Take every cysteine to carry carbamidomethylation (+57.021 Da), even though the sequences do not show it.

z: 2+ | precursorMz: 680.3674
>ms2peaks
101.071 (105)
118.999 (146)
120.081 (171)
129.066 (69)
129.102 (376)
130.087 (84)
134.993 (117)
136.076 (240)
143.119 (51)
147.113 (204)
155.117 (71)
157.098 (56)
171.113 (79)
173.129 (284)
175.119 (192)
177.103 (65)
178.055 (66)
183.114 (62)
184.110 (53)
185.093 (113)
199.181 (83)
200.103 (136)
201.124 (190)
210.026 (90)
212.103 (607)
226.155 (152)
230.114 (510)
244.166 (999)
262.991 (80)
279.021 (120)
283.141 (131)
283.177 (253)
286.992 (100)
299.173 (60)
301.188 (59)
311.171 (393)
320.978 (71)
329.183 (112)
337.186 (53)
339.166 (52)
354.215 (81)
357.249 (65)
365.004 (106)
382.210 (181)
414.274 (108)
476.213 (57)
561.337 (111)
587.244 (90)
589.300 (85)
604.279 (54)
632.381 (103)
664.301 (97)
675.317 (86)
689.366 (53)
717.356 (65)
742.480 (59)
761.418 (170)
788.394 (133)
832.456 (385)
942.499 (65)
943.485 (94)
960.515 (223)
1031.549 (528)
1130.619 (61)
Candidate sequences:
  GATVAQAEAFGIPK | 99%
Formula: C61H98N16O19; Calculated monoisotopic mass: 1358.7194 Da; Mass error: +0.6 ppm; Cleavages seen: 12 of 13; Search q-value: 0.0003; From protein: DNA-directed RNA polymerase I subunit RPA49 (RPA49, Q01080); Organism: Saccharomyces cerevisiae; Measured neutral mass: 1358.720 Da; Residues the ladder does not order: G1-A2
Fragment ions: 101.071 is a2, 120.081 is imm F, 129.066 is b2, 129.102 is y1-H2O, 130.087 is y1-NH3, 143.119 is int(VA-CO), 147.113 is y1, 171.113 is int(VA), 173.129 is int(TV-CO), 183.114 is int(TV-H2O), 200.103 is int(AQ), 201.124 is int(TV), 212.103 is b3-H2O, 226.155 is y2-H2O, 230.114 is b3, 244.166 is y2, 299.173 is int(VAQ), 301.188 is a4, 311.171 is b4-H2O, 329.183 is b4, 357.249 is y3, 382.210 is b5-H2O, 414.274 is y4, 561.337 is y5, 632.381 is y6, 761.418 is y7, 832.456 is y8, 942.499 is y9-H2O, 943.485 is y9-NH3, 960.515 is y9, 1031.549 is y10, 1130.619 is y11

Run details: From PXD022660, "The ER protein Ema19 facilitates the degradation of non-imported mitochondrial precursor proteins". The study covers Chlamydomonas reinhardtii and Saccharomyces cerevisiae. enzyme=trypsin. The instrument used was Q Exactive HF. These are deconvoluted peaks, so an ion of higher charge, the precursor included, can appear at its 1+ m/z.